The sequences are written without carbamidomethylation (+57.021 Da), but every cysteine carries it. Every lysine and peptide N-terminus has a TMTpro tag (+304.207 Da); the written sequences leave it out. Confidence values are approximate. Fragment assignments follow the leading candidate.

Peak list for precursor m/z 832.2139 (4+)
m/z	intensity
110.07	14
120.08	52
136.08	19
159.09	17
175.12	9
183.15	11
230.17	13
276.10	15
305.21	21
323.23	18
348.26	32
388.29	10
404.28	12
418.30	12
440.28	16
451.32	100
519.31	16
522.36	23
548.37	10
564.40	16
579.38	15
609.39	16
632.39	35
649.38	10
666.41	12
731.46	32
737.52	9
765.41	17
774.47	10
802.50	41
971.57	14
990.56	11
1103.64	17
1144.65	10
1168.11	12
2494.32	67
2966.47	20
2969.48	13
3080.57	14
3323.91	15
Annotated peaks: 451.32 (y(1) +K) | 522.36 (y(2) +A) | 579.38 (y(3) +G) | 666.41 (y(4) +S) | 649.38 (b(4)) | 990.56 (b(8)) | 1103.64 (b(9) +I) | 120.08 (imm(F)) | 305.21 (tag ion)
Candidate sequences:
1. SVASIGGNIITASPISDLNPVFMASGAK (confidence 90%)
PTMs: only the fixed ones
Cleavages seen: 7 of 27
Source protein: Xanthine dehydrogenase/oxidase (Xdh, P22985)
Position in protein: 343-370
Protein's organism: Rattus norvegicus
Observed mass: 3324.826 Da

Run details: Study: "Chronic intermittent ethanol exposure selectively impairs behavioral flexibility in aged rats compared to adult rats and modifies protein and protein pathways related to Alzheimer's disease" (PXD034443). Material from Rattus norvegicus was analysed. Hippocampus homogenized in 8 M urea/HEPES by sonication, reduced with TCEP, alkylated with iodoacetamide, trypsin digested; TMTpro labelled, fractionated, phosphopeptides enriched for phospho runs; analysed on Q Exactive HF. Sample details: material: hippocampus; time: aged (70 weeks old at start); tmt mix: ethanol gavage and water gavage rats; fraction: 16. The sample was digested using trypsin. The peptides were measured on Q Exactive HF.